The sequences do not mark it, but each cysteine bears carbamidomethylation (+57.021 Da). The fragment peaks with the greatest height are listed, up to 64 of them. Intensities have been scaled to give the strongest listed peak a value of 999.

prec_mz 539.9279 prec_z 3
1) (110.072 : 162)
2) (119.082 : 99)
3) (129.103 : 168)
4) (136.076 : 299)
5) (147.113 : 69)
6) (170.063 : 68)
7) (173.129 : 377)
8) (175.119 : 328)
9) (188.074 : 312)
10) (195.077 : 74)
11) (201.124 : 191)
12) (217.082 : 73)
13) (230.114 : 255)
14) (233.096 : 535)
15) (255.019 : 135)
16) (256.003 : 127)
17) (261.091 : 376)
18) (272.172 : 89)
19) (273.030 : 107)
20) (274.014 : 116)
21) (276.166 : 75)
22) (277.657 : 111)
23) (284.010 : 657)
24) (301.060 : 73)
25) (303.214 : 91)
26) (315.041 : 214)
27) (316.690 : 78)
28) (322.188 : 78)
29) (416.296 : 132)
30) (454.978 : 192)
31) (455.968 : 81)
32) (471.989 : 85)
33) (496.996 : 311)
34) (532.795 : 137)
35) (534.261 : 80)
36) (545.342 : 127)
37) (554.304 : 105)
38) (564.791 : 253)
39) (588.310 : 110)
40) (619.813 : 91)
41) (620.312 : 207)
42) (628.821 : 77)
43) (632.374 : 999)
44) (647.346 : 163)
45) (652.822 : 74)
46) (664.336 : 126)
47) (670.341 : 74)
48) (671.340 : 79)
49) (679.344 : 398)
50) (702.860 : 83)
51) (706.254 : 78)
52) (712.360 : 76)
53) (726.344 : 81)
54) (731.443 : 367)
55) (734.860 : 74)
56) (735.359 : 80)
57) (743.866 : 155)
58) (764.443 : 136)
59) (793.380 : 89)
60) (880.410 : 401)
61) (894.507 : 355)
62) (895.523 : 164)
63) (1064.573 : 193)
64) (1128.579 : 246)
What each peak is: 175.119 -> y1 +R | 303.214 -> y2 +K | 416.296 -> y3 +L | 545.342 -> y4 +E | 632.374 -> y5 +S | 316.690 -> y5(2+) | 731.443 -> y6 +V | 894.507 -> y7 +Y | 1128.579 -> y9 +SM[Oxidation] | 564.791 -> y9(2+) | 628.821 -> y10(2+) +Q | 679.344 -> y11(2+) +T | 743.866 -> y12(2+) +E | 261.091 -> b2 +ME | 1064.573 -> y9-64 | 532.795 -> y9-64(2+) | 619.813 -> y10-18(2+) | 620.312 -> y10-17(2+) | 647.346 -> y11-64(2+) | 670.341 -> y11-18(2+) | 734.860 -> y12-18(2+) | 735.359 -> y12-17(2+) | 706.254 -> b6-18 | 233.096 -> a2 | 217.082 -> internal SE | 230.114 -> internal TQ | 136.076 -> imm. Y
Assignment: METQSM[Oxidation]YVSELKR - firm, 99%
Calculated mass: 1616.7538 Da; Cleavages seen: 11 of 12; Protein: TNF receptor-associated factor 6 (TRAF6, Q9Y4K3); Residues: 320-332

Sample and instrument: The analysed material came from Homo sapiens. The protease here was trypsin. Fragmentation mode: HCD.